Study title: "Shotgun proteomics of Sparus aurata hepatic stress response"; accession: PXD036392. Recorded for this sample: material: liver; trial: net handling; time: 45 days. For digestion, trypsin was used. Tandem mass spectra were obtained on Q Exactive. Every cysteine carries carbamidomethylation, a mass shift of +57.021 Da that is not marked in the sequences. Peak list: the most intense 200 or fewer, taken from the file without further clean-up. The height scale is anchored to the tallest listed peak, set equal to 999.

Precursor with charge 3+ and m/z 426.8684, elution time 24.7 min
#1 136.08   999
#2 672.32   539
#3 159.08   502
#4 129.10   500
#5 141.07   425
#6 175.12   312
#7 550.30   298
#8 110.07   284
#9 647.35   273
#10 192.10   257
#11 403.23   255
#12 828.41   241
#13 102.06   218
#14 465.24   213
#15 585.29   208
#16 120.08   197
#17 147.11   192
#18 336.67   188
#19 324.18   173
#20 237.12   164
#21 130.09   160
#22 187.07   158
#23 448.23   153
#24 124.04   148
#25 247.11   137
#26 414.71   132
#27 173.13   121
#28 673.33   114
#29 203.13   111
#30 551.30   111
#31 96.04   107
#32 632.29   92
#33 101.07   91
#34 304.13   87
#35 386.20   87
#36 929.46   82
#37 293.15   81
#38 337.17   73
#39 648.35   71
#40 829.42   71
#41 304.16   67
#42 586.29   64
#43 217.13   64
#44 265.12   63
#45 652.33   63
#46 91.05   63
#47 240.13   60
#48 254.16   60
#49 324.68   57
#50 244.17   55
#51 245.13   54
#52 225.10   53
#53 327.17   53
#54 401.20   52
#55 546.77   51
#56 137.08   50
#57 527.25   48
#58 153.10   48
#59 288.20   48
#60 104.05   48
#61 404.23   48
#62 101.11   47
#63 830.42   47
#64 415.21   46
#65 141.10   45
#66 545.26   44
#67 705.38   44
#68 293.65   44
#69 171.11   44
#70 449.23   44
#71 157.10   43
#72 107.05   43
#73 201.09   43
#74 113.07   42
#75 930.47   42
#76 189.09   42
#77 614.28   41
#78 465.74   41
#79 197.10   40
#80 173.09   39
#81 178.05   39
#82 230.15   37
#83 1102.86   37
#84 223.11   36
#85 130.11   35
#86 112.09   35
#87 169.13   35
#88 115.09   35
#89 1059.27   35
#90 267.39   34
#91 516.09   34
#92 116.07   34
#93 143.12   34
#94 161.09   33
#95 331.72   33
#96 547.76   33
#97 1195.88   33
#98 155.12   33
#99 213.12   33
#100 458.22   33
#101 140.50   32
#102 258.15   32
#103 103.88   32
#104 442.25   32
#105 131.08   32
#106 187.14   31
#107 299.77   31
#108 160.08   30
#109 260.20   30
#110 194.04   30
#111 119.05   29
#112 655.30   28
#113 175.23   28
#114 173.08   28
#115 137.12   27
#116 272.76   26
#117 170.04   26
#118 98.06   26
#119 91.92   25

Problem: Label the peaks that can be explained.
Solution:
- y1, 175.12
- y2, 288.20
- y3, 448.23
- y4, 585.29
- y4²⁺, 293.15
- y5, 672.32
- y5²⁺, 336.67
- y6²⁺, 386.20
- y7, 828.41
- y7²⁺, 414.71
- y8, 929.46
- y8²⁺, 465.24
- y9²⁺, 546.77
- b2, 187.07
- y5-NH3, 655.30
- a2, 159.08
- internal TGV-H2O, 240.13
- internal TGV, 258.15
- E immonium, 102.06
- H immonium, 110.07
- R-NH3 immonium, 112.09
- Y immonium, 136.08
- Y immonium isotope, 137.08
- a2 isotope, 160.08
- y4²⁺ isotope, 293.65
- y5²⁺ isotope, 337.17
- y7²⁺ isotope, 415.21
- y8²⁺ isotope, 465.74
- y4 isotope, 586.29
- y5 isotope, 673.33
- y7 isotope, 829.42
- y7 2nd isotope, 830.42
- y8 isotope, 930.47

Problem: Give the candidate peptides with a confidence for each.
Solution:
1. GEYTGVSHCLR (0.99)

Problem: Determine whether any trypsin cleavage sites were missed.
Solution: No.

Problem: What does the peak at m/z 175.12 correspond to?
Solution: m/z 175.12 is due to y1, that is, the last residue (R), charge 1+.

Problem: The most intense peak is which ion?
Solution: The peak at m/z 136.08 belongs to Y immonium, i.e. the immonium ion of tyrosine.

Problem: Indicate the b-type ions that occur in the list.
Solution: b2.